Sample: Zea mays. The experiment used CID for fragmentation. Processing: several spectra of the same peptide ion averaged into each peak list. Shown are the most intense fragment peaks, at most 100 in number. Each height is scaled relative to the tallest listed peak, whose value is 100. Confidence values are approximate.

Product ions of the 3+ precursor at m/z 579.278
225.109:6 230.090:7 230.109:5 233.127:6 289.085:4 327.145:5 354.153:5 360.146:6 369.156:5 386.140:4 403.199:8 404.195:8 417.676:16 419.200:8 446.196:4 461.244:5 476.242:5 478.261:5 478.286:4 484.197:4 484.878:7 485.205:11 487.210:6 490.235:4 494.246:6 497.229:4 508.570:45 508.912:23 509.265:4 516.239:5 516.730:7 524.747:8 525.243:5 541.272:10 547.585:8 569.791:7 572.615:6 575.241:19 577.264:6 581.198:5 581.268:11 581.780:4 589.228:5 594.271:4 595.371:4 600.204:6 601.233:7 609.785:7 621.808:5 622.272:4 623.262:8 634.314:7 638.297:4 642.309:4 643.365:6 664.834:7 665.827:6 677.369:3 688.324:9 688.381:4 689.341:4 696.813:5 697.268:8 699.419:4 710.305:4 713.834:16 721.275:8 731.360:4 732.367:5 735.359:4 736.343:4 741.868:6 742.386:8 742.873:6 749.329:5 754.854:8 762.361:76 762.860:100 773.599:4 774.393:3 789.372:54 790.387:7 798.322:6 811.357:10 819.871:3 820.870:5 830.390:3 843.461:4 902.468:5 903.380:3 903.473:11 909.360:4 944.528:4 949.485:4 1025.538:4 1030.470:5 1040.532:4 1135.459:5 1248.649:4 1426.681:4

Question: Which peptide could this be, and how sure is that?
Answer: PDPC(+57.02)GAVHITIGDGGNR (prob. 99%)

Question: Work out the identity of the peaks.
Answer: y15²⁺ 13C 762.860, y15²⁺ 762.361, y8 789.372, y15³⁺ 508.570, y15³⁺ 13C 508.912, y6 575.241, b8²⁺ 417.676, y14²⁺ 713.834, internal PC(+57.02)GAV 485.205, y16-NH3²⁺ 811.357, y7 688.324, b10²⁺ 524.747, y4 403.199, y8 13C 790.387, b12²⁺ 609.785, y11²⁺ 569.791, b10-H2O 1030.470, b10²⁺ 13C 525.243, y9 902.468, y14 1426.681, internal PC(+57.02)GAVH 622.272, internal PC(+57.02)GA 386.140, y16²⁺ 819.871